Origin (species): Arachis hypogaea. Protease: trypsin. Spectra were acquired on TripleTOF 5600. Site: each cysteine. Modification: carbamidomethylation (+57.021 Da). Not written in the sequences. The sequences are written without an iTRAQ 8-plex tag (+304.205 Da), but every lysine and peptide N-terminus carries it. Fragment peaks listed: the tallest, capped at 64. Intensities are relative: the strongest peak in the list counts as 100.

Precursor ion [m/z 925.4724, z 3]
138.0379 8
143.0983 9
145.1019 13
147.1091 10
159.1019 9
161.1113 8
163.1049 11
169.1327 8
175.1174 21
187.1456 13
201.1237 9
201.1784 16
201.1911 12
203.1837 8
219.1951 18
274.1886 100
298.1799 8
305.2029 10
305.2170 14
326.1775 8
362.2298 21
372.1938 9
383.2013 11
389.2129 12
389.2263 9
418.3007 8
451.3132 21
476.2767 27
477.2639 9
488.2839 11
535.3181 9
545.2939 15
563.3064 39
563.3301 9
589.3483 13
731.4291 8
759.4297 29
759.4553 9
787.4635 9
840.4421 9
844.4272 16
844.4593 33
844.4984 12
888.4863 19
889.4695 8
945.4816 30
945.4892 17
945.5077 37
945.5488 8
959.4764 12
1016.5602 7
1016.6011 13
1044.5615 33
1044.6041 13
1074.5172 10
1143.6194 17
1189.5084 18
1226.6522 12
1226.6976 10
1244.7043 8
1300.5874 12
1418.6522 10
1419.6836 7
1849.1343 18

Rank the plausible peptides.
GNSPVEGVVTLTQDDNGPTTVN[+0.9840]VR (confidence 98%)

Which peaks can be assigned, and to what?
175.1174 (y1), 201.1237 (int VT), 274.1886 (y2), 362.2298 (b1), 372.1938 (y3-NH3), 389.2129 (y3), 476.2767 (b2), 488.2839 (y4), 535.3181 (a3), 545.2939 (b3-H2O), 563.3064 (b3), 759.4297 (b5), 844.4593 (y8), 888.4863 (b6), 945.4892 (b7), 1016.5602 (a8), 1044.5615 (b8), 1143.6194 (b9), 1226.6522 (b10-H2O)

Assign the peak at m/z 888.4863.
You are looking at b6 at m/z 888.4863, which corresponds to the first 6 residues (GNSPVE), charge 1+.

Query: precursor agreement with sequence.
With a calculated m/z of 925.4752, the error comes to -3.0 ppm.